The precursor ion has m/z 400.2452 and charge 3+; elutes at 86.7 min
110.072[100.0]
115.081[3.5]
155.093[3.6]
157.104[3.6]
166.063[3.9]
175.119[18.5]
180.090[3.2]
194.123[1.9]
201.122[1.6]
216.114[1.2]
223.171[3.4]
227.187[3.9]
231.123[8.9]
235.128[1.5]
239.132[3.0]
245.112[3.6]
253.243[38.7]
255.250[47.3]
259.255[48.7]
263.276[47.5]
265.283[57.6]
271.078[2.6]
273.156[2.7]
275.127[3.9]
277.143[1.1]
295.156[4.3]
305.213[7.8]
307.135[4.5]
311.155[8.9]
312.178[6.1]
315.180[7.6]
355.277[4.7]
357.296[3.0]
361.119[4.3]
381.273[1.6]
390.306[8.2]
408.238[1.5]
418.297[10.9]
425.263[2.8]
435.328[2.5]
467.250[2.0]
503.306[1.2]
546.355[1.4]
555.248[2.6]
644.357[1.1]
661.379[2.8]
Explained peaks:
- y1 +R, 175.119
- y2 +H, 312.178
- y3 +I, 425.263
- b1 +(+304.21)-L, 418.297
- b2 +Q, 546.355
- b3 +D, 661.379
- y2-NH3, 295.156
- y3-NH3, 408.238
- b3-NH3, 644.357
- a1, 390.306
- immonium H, 110.072
- cleaved tag, 305.213
Putative peptide: (+304.21)-LQDLIHR
Certainty: 98%
PTMs: a TMTpro tag on the N-terminus
Calculated mass: 1197.7154 Da
Mass error: -1.4 ppm
Backbone bonds with an ion: 6 of 6
Protein: Myotubularin-related protein 14 (Mtmr14, G3GX87)
Precursor neutral mass: 1197.714 Da
Order not fixed by the main ion series: none

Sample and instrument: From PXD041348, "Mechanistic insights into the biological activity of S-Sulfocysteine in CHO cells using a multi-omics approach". The material is from Cricetulus griseus. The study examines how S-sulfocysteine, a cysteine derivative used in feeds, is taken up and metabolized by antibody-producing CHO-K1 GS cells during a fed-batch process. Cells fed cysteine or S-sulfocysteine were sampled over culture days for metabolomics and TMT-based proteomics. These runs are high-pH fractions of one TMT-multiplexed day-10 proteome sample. Proteolysis was carried out with trypsin. Mass spectrometer: timsTOF Pro.